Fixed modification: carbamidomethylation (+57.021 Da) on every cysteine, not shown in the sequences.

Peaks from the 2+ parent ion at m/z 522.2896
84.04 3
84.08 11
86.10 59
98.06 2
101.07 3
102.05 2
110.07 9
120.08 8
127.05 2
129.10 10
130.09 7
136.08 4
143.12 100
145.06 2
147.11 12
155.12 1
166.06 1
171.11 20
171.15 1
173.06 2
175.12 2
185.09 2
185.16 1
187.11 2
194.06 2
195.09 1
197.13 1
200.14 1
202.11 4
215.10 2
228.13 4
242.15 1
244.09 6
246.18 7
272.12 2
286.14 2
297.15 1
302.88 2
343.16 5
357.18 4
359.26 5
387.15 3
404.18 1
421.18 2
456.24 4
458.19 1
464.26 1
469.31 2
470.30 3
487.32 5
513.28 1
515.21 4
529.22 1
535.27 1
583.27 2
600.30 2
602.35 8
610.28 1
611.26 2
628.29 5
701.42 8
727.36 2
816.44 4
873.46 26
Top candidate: GLGDVDQLVK
Est. probability: 99%
Close rivals: none close
Molecular formula: C45H78N12O16
Theoretical neutral mass: 1042.5659 Da
Mass error: -1.2 ppm
Explained intensity: 82%
Cleavages seen: 8 of 9
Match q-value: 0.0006
Source protein: Lipoprotein lipase (Lpl, P11152)
Protein positions: 256-265
Neutral mass: 1042.565 Da
Ion assignments:
143.12,a_2+
86.10,imm L/I
873.46,y_8+
171.11,b_2+
147.11,y_1+
84.08,imm K-NH3
129.10,y_1-H2O+
602.35,y_5+
701.42,y_6+
130.09,y_1-NH3+
246.18,y_2+
244.09,DQ internal
343.16,b_4+
487.32,y_4+
359.26,y_3+
357.18,DQL internal
228.13,b_3+
816.44,y_7+
456.24,VDQL internal
101.07,imm Q
84.04,imm Q-NH3
387.15,GDVD internal
470.30,y_4-NH3+
272.12,GDV internal
187.11,DV-CO internal
173.06,GD internal
286.14,LGD internal
215.10,DV internal
145.06,GD-CO internal
469.31,y_4-H2O+
513.28,parent-H2O++
200.14,a_3+
458.19,DVDQ internal
242.15,QL internal

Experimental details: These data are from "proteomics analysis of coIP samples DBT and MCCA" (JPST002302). The sample was prepared from Mus musculus. Sample details: treatment: anti-DBT antibody pull-down. Protease used: trypsin. Instrument and fragmentation method: Q Exactive, HCD.